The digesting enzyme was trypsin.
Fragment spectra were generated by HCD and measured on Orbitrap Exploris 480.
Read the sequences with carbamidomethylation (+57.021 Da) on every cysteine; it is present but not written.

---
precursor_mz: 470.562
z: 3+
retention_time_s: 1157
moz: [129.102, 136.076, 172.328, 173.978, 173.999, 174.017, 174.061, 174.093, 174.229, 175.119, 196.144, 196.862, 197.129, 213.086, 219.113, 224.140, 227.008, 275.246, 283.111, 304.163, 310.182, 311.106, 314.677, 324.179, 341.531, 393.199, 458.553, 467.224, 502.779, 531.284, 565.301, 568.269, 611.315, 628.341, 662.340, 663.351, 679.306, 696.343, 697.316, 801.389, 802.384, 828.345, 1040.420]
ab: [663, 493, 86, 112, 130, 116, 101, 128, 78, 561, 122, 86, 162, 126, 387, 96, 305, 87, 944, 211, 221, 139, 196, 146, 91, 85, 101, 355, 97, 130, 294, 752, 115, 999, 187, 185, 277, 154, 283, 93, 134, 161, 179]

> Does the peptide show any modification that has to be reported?
None.

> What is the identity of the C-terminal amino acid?
Arginine (R).

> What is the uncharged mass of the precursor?
The m/z less the proton mass (1.00728), all multiplied by 3, is 1408.664 Da.

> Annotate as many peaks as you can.
136.076: immonium Y; 175.119: y1; 224.140: b2-H2O; 304.163: y2; 467.224: y3; 565.301: b5-NH3; 568.269: y4; 679.306: y5-H2O; 696.343: b6-NH3; 697.316: y5; 828.345: y6; 1040.420: y8

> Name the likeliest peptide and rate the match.
QIKPDMETYER - 0.99

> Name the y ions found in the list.
y1, y2, y3, y4, y5, y6 and y8.